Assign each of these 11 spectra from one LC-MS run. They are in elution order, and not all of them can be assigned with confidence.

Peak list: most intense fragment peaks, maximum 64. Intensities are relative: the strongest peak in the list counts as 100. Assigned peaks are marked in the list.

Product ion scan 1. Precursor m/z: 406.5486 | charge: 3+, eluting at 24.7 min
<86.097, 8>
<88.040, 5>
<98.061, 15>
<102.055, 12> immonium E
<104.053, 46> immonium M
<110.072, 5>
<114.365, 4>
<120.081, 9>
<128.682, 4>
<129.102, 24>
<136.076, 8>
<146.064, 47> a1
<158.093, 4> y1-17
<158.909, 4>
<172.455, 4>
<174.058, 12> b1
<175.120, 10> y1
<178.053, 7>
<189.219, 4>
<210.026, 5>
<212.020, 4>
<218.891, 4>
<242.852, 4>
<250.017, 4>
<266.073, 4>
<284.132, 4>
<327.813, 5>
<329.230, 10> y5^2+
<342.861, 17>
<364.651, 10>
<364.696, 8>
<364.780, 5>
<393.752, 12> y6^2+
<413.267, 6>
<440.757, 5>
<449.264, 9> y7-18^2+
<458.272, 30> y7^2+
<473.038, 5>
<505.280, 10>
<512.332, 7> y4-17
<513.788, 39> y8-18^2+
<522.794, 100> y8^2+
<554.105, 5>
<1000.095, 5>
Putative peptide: (ac)-MEEEKVRVR
Match confidence: secure
Alternative assignments: none found
Precursor error: +0.5 ppm; Explained intensity: 62%; Backbone bonds with an ion: 5 of 8; Organism: Arabidopsis thaliana

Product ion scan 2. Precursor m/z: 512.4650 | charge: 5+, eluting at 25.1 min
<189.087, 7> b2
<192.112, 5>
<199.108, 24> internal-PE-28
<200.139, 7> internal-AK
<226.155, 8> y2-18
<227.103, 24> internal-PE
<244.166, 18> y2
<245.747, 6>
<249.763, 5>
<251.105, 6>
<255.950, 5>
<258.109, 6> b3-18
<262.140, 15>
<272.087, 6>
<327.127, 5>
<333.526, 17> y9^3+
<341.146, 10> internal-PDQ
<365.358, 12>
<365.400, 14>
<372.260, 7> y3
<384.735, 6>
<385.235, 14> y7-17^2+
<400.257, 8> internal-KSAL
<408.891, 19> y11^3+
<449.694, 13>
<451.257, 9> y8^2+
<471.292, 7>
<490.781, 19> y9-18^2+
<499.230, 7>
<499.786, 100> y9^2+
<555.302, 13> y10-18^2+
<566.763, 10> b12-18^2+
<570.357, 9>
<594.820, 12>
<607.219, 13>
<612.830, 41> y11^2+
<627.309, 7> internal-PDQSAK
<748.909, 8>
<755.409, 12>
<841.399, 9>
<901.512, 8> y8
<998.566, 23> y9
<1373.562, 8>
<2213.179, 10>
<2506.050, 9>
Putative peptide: TSSSDSAEVAKSALPEPDQSAKKPK
Match confidence: probable
Alternative assignments: none found
Precursor error: +0.6 ppm; Explained intensity: 67%; Backbone bonds with an ion: 6 of 24; Organism: Arabidopsis thaliana

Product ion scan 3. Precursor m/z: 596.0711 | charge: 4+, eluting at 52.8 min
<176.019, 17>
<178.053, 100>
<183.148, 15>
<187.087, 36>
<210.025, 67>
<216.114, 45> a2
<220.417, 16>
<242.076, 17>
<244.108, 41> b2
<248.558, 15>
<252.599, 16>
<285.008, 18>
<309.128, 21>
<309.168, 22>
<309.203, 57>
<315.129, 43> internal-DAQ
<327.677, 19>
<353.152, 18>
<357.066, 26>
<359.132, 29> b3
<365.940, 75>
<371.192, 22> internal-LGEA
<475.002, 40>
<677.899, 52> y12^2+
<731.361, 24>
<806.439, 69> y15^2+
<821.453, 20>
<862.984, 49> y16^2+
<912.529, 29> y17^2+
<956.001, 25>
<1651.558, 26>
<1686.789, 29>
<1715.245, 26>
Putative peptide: GWDAQVLGEAPHKFKSALEAVK
Match confidence: probable
Alternative assignments: none found
Precursor error: +0.6 ppm; Explained intensity: 34%; Backbone bonds with an ion: 6 of 21

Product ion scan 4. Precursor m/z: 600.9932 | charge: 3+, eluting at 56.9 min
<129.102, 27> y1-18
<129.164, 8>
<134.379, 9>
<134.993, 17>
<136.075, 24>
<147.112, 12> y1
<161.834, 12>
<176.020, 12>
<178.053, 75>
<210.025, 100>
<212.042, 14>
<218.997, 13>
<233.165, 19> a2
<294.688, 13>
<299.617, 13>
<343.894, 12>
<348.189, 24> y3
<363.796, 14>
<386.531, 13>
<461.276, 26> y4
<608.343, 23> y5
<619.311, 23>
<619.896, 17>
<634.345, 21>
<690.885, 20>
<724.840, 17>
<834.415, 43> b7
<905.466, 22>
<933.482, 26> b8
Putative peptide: FIRSDSQVFLFLNSK
Match confidence: secure
Alternative assignments: none found
Precursor error: +0.4 ppm; Explained intensity: 30%; Backbone bonds with an ion: 6 of 14

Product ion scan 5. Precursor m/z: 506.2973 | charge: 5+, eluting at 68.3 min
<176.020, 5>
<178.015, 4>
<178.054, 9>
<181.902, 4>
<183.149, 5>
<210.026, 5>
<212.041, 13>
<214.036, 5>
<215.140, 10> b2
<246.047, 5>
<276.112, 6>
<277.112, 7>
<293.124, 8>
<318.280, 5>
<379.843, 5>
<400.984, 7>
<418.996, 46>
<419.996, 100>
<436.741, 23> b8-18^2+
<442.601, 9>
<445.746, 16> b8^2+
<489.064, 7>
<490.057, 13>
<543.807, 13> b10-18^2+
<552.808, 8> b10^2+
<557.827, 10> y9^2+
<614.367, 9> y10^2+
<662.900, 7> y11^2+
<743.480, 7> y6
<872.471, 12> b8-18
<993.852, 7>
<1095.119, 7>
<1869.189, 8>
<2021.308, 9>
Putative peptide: LTPGRHVELTVPLEELIDRLVK
Match confidence: probable
Alternative assignments: none found
Precursor error: -1.3 ppm; Explained intensity: 28%; Backbone bonds with an ion: 7 of 21

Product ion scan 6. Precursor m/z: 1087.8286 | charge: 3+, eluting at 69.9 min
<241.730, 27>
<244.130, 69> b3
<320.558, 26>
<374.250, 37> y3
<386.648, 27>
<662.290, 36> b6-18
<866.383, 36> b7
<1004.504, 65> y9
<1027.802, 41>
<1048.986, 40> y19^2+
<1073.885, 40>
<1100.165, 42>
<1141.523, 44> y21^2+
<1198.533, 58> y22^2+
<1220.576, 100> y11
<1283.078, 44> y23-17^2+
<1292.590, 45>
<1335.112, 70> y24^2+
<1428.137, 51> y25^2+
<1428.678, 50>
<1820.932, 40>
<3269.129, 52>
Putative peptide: SGVYWSWNNASASFENQLSEEASDVEKAR
Match confidence: probable
Alternative assignments: none found
Precursor error: -0.2 ppm; Explained intensity: 62%; Backbone bonds with an ion: 9 of 28

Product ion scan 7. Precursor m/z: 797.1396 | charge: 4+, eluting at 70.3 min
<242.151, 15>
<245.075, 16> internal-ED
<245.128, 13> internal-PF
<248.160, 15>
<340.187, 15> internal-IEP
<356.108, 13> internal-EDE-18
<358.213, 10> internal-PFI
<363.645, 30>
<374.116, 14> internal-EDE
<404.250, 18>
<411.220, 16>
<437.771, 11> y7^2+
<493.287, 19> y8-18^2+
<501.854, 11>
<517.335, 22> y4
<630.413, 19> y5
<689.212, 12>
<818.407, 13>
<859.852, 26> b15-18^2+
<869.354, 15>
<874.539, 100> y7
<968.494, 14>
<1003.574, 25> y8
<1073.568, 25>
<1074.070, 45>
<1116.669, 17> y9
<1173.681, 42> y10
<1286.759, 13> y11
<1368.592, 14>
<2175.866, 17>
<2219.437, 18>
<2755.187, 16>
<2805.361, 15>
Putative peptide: QGLDYKDIDAEDEEDYLGIEPFIEKLK
Match confidence: probable
Alternative assignments: none found
Precursor error: -1.5 ppm; Explained intensity: 55%; Backbone bonds with an ion: 7 of 26

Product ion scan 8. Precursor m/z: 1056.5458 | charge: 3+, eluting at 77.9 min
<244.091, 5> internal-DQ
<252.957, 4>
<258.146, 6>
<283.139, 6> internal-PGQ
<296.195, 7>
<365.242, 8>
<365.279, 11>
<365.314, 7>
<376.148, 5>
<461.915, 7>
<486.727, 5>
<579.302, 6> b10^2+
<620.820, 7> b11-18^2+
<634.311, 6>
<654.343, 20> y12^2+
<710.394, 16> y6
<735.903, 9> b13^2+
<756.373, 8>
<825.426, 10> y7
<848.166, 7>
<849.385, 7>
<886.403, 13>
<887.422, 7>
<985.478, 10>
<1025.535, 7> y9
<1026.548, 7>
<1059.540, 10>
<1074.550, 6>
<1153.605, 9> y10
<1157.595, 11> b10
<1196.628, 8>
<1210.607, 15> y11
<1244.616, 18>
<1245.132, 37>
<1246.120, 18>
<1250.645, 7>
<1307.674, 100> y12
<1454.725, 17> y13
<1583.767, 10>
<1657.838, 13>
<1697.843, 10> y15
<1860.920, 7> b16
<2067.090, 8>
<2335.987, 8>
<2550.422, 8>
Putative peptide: TDKIKDEDIVTLVDQFPGQSIDFFGALR
Match confidence: probable
Alternative assignments: none found
Precursor error: -1.0 ppm; Explained intensity: 48%; Backbone bonds with an ion: 9 of 27

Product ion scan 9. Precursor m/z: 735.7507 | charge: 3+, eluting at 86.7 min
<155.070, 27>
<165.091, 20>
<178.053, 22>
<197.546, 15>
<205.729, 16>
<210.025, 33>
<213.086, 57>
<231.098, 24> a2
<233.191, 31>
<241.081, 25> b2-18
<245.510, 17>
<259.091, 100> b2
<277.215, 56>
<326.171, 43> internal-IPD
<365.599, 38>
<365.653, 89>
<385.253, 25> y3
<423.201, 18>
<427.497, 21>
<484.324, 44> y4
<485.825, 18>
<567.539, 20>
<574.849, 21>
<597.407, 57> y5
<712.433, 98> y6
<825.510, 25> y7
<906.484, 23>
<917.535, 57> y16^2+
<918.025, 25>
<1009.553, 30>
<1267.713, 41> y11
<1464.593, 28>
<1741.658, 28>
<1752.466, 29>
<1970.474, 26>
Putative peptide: EEIPDLLKLDDVIDLVIPR
Match confidence: probable
Alternative assignments: none found
Precursor error: -0.1 ppm; Explained intensity: 43%; Backbone bonds with an ion: 8 of 18

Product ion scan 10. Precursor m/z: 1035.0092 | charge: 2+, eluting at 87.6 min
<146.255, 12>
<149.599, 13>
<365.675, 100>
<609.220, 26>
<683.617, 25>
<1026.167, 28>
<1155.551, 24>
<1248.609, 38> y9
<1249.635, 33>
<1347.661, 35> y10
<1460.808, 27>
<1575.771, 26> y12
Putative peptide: AASTYDLVEQMFYLYVR
Match confidence: uncertain
Alternative assignments: none found

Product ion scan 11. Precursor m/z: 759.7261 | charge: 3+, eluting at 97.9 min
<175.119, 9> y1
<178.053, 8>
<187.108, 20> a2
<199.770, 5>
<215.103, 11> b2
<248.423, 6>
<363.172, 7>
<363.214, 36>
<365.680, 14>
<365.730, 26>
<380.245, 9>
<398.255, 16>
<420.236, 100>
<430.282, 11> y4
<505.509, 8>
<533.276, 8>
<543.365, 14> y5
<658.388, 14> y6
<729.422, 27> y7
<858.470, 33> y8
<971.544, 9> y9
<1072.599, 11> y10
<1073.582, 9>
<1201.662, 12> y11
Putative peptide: DVLDGSSVGFVETLEADLAALR
Match confidence: probable
Alternative assignments: none found
Precursor error: +1.3 ppm; Explained intensity: 40%; Backbone bonds with an ion: 10 of 21

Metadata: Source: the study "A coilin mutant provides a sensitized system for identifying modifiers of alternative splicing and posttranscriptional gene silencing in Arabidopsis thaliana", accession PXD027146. Source organism: Arabidopsis thaliana. Sample conditions: strain: Col-0; material: seedlings; time: 2 weeks old. Protease used: trypsin. How were the spectra acquired? On Q Exactive, using HCD.